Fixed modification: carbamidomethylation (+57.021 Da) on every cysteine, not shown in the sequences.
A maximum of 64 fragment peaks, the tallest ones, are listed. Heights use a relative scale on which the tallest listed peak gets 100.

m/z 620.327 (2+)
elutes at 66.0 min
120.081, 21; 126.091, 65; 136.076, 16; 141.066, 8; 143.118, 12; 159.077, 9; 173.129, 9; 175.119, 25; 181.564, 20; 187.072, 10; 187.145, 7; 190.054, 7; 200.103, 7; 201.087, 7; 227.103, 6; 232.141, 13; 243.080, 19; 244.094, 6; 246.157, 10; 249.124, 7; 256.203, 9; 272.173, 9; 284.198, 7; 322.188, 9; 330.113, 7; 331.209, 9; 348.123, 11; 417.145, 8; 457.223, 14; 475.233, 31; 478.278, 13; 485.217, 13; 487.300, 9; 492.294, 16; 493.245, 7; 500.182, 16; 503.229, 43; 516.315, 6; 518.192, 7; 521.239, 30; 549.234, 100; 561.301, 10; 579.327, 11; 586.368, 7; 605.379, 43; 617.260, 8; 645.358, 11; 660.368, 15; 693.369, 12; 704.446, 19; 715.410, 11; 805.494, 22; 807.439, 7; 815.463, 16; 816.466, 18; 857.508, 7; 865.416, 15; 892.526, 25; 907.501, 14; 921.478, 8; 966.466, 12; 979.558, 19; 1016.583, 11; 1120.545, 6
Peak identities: y1 = 175.119; y2 = 322.188; y3 = 492.294; y4 = 605.379; y5 = 704.446; y6 = 805.494; y7 = 892.526; y8 = 979.558; b3 = 348.123; b2-H2O = 243.080; b3-H2O = 330.113; b4-H2O = 417.145; b5-H2O = 518.192; b6-H2O = 617.260; imm F = 120.081; imm K(ac)-NH3 = 126.091; imm K(ac) = 143.118
Possible sequences: {"(ac)-SMSSTVIK(ac)FR": "99%"}
Mods: acetylation on the N-terminus and acetylation on K8
Calculated monoisotopic mass: 1238.6329 Da
Share of listed intensity explained: 34%
Backbone bonds with an ion: 8 of 9
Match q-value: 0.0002
Organism: Saccharomyces cerevisiae
Neutral mass: 1238.639 Da
Residues the ladder does not order: S1-M2

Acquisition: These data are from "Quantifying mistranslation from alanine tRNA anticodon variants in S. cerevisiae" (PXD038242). The material is from Saccharomyces cerevisiae. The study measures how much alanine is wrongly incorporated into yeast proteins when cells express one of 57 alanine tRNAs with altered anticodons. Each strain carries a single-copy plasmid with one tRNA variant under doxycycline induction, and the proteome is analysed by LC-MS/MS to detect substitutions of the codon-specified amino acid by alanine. Sample details: material: cells; medium: medium lacking leucine and uracil. The proteins had been digested by trypsin. MS instrument: Orbitrap Eclipse | fragmentation: HCD.